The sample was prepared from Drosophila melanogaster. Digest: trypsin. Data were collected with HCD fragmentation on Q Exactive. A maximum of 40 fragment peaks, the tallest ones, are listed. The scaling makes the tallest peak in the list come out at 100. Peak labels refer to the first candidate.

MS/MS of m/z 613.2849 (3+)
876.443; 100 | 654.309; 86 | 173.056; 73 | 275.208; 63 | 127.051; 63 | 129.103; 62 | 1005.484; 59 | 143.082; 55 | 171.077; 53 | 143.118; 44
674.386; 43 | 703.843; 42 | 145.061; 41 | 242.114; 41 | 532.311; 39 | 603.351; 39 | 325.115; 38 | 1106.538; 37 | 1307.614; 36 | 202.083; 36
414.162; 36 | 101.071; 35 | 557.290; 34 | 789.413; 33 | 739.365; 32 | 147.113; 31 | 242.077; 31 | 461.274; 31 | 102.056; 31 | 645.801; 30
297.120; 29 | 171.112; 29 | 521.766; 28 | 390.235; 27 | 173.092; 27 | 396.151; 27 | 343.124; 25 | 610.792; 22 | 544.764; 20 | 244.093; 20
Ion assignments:
ion	m/z
y1 +K	147.113
y2 +K	275.208
y3 +D	390.235
y4 +A	461.274
y5 +A	532.311
y6 +A	603.351
y7 +A	674.386
y8 +D	789.413
y9 +S	876.443
y10 +E	1005.484
y11 +T	1106.538
y12 2+ +N	610.792
y13 +S	1307.614
y13 2+	654.309
y14 2+ +V	703.843
y15 2+ +A	739.365
b2 +GD	173.056
y1-H2O	129.103
y11-H2O 2+	544.764
y13-NH3 2+	645.801
b3-H2O	242.077
b4-H2O	343.124
b5-H2O	414.162
a2	145.061
int AA	143.082
int AV-CO	143.118
int AV	171.112
int TA	173.092
int SN	202.083
imm E	102.056
Suggested sequence: GDSTAVSNTESDAAAADKK
Reliability: 99%
Molecular formula: C72H120N22O34
Precursor mass error: -0.5 ppm
Explained intensity: 77%
Protein match: Protein DEK (Dek, Q8T0D3)
Observed mass: 1836.833 Da